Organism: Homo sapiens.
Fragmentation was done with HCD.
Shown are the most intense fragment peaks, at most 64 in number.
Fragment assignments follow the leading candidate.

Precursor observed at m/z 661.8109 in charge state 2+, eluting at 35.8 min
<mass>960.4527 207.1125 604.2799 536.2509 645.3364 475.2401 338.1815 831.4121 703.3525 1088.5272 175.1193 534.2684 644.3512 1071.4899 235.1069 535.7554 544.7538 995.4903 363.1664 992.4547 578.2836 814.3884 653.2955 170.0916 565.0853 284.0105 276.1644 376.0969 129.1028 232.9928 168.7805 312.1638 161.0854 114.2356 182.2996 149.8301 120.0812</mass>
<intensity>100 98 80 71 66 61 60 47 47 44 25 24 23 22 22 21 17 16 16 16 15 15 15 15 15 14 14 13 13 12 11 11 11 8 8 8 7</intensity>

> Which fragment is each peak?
{"immonium F": 120.0812, "y1": 175.1193, "a2": 207.1125, "b2": 235.1069, "y2": 338.1815, "b3": 363.1664, "y3": 475.2401, "y8-H2O^2": 535.7554, "y8-NH3^2": 536.2509, "y8^2": 544.7538, "y4": 604.2799, "precursor-NH3^2": 653.2955, "y5": 703.3525, "y6-NH3": 814.3884, "y6": 831.4121, "y7": 960.4527, "y8-NH3": 1071.4899, "y8": 1088.5272}

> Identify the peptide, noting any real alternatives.
1) SFQEQVEHYR (confidence 0.99)